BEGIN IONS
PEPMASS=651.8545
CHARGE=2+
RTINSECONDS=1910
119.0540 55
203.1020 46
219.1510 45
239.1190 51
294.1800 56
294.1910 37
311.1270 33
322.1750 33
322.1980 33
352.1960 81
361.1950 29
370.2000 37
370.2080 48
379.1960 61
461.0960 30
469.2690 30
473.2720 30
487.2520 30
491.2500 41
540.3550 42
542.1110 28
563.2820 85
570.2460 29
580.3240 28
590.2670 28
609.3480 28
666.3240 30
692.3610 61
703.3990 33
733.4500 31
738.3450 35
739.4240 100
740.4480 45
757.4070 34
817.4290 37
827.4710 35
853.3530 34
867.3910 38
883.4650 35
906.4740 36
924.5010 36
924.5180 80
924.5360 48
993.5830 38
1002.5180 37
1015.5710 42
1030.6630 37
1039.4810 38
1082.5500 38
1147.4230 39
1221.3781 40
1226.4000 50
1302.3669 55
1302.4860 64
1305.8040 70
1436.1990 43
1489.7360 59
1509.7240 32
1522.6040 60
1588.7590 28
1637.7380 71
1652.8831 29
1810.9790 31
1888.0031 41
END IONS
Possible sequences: {"[-17.0265]-QPLGPSSLAVHTI": "99%"}
Modified residues: cyclisation to pyroglutamate on the N-terminus
Molecular formula: C59H95N15O18
Monoisotopic mass: 1301.6980 Da
Error: -2.7 ppm
Intensity explained: 18%
Protein: Neurogenic locus notch homolog protein 1 (NOTCH1, P46531)
Protein positions: 2444-2456
Residues whose order the peaks leave open: Q1-L3, S7-A9, H11-I13
Peak annotations: 294.1800 (a3), 322.1750 (b3), 352.1960 (y3-H2O), 370.2080 (y3), 379.1960 (b4), 469.2690 (y4), 563.2820 (b6), 827.4710 (y8), 924.5180 (y9)

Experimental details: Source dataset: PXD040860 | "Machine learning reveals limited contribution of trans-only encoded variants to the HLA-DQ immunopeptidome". Organism: Homo sapiens. Experimental condition: run type: fraction series; strain: IHW09072; material: HLA-homozygous B lymphoblastoid cells; medium: RPMI with 15% fetal bovine serum and sodium pyruvate; extract: HLA-DQ-bound peptides (SPVL3 antibody affinity eluate); fraction: RP-HPLC fraction 23. Protease: none. Instrument for these spectra: TripleTOF 5600.